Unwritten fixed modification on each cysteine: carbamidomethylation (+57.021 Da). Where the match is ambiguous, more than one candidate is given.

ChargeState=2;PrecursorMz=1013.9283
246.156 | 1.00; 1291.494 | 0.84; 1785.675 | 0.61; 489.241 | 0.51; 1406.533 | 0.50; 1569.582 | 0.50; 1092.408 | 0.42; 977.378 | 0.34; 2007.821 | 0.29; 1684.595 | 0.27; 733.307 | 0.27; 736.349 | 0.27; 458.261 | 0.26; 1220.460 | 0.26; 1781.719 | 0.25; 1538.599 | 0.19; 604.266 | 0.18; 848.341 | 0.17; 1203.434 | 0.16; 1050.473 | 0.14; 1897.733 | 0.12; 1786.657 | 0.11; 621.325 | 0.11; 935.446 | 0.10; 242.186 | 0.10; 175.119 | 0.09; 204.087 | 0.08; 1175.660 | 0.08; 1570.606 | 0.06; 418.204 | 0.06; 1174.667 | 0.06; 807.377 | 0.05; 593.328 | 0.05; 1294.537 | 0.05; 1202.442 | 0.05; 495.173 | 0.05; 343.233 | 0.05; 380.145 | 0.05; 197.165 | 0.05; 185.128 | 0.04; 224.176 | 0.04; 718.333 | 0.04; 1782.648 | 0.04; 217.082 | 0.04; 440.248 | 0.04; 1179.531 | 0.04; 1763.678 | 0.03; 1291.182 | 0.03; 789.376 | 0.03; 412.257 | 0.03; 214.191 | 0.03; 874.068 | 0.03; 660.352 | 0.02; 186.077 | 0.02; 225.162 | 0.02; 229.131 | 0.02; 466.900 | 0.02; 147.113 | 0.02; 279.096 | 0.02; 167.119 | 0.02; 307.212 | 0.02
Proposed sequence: KITDYDAQDEDEDAGDAR (near certain, 99%)
Mods: none
Calculated monoisotopic mass: 2025.8399 Da
Error: +1.0 ppm
Share of listed intensity explained: 88%
Backbone bonds with an ion: 15 of 17
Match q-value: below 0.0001
From protein: RNA helicase (SMACR_04342, A0A8S9A3V3)
Protein positions: 192-209
Protein's organism: Sordaria macrospora
Observed mass: 2025.842 Da
Fragment matches: y1 = 175.119; a2 = 214.191; TD internal = 217.082; b2-H2O = 224.176; b2-NH3 = 225.162; y2-NH3 = 229.131; b2 = 242.186; y2 = 246.156; DY internal = 279.096; b3 = 343.233; TDY internal = 380.145; y4 = 418.204; b4-H2O = 440.248; b4 = 458.261; y5 = 489.241; TDYD internal = 495.173; a5 = 593.328; y6 = 604.266; b5 = 621.325; b6-H2O = 718.333; y7 = 733.307; b6 = 736.349; b7-H2O = 789.376; b7 = 807.377; y8 = 848.341; b8 = 935.446; y9 = 977.378; b9 = 1050.473; y10 = 1092.408; b10 = 1179.531; y11-H2O = 1202.442; y11-NH3 = 1203.434; y11 = 1220.460; y12 = 1291.494; b11 = 1294.537; y13 = 1406.533; b13 = 1538.599; y14 = 1569.582; y15 = 1684.595; b16-H2O = 1763.678; b16 = 1781.719; y16 = 1785.675

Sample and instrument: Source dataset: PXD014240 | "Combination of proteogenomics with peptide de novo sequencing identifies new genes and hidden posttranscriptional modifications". Material from Sordaria macrospora was analysed. The sample: strain: R19027 (wild type); genotype: wild type; genome: PRJNA391581; material: mycelium; time: 7 days; medium: BMM liquid medium; method: trypsin digestion, pH 8. Digestion was done with trypsin.